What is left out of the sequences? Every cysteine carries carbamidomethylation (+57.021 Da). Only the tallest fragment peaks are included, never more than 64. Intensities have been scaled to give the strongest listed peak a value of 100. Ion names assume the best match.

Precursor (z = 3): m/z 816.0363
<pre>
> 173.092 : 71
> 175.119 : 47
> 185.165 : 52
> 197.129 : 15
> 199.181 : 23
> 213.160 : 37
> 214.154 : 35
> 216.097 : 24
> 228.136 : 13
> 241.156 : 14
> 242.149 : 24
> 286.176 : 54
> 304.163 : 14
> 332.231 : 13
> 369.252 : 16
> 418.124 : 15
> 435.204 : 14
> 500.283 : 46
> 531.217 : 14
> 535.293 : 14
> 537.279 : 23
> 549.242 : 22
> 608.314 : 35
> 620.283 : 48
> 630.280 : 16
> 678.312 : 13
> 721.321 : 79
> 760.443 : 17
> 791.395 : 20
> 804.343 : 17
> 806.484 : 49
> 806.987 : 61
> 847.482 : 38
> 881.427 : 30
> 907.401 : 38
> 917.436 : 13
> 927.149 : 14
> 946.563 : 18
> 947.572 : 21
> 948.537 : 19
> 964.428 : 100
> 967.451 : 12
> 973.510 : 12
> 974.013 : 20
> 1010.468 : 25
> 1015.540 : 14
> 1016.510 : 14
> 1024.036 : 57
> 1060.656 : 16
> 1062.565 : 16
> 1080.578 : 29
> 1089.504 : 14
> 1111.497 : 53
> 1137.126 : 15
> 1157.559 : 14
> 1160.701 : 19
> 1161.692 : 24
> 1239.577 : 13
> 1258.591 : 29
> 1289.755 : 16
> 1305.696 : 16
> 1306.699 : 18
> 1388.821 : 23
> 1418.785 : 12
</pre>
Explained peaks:
  175.12 y1
  537.28 y4
  608.31 y5
  881.43 y7
  907.40 y15-NH3(2+)
  1010.47 y8
  1157.56 y9
  1258.59 y10
ID: QKTEEDDGWVTFECLATFNR, very likely
PTMs: only the fixed ones | Chemical formula: C106H156N28O37S | Calculated monoisotopic mass: 2445.0907 Da | Mass error: -1.5 ppm | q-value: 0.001 | Precursor neutral mass: 2445.087 Da | Residues the ladder does not order: Q1-V10, C14-L15, T17-N19

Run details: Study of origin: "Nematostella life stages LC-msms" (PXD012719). Sampled organism(s): Nematostella vectensis. The digesting enzyme was trypsin. Fragmentation by HCD; spectra measured on Q Exactive.